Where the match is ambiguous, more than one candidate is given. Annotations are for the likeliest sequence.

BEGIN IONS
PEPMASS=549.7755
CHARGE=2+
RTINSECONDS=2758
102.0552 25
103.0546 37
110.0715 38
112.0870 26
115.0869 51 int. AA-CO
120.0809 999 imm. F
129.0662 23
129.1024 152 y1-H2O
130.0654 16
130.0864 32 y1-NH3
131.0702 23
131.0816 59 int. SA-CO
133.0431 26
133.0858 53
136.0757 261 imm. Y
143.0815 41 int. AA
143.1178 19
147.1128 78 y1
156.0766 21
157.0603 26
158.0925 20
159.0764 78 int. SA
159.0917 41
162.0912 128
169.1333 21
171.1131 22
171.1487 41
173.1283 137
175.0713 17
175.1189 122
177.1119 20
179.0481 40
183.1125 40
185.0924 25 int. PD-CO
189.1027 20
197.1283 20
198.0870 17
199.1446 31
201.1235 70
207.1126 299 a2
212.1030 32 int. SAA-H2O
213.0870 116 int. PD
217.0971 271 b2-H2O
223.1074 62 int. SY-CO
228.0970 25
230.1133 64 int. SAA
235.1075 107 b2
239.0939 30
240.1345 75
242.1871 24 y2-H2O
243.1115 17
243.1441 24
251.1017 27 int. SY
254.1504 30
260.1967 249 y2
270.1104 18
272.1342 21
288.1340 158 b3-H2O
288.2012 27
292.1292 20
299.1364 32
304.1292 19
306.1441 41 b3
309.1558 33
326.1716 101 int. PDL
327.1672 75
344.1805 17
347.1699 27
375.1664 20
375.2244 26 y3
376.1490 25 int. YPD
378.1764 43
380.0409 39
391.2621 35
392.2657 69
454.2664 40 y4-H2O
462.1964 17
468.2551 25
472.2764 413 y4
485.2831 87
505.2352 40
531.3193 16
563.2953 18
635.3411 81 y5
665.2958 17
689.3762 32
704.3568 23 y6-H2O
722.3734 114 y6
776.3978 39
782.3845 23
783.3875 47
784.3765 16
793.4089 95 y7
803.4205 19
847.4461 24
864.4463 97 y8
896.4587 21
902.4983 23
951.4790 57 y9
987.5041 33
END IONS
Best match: FSAASYPDLK, probability 0.99
Mods: none
Elemental formula: C51H75N11O16
Precursor mass error: -2.6 ppm
Share of listed intensity explained: 65%
Backbone bonds with an ion: 9 of 9
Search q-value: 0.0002

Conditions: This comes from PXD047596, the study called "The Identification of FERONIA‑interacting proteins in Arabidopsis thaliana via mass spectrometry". Sample organism: Arabidopsis thaliana. The protein sample was treated with trypsin for digestion. The mass spectrometer used was Q Exactive HF-X, with HCD as the fragmentation method.